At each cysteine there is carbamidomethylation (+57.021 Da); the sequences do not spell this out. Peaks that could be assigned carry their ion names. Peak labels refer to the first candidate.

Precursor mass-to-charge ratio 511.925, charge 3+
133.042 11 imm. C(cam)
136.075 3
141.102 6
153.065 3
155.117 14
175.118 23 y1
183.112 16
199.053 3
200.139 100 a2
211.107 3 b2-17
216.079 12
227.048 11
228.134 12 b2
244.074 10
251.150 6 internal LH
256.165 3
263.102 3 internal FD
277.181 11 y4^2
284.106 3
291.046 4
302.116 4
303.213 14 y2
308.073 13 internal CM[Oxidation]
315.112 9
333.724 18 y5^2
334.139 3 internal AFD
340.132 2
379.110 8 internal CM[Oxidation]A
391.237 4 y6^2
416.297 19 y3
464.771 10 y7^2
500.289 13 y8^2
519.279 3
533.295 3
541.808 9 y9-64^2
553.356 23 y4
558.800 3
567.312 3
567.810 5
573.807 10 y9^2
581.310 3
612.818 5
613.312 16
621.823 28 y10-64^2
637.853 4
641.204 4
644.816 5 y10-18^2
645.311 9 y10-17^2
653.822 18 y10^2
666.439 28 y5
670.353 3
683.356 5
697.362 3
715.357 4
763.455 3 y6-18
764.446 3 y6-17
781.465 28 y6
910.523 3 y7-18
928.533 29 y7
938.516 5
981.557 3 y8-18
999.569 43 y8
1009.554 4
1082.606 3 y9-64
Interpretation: NICM[Oxidation]AFDLHLKR (confident)
Modifications: oxidation on M4
Chemical formula: C66H108N20O18S2
Calculated mass: 1532.7592 Da
Matched intensity: 74%
Bond coverage: 10 of 11
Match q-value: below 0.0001
Residues the ladder does not order: N1-I2

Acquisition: Sample source (organism): Flavobacterium johnsoniae UW101. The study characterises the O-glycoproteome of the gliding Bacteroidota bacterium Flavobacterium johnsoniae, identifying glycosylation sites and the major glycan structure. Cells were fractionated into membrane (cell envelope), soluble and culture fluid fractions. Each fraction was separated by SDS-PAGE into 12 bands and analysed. Conditions of this sample: strain: UW101; extract: SDS-PAGE gel bands, trypsin digest. For digestion, trypsin was used. The spectra were recorded on Orbitrap Fusion Lumos.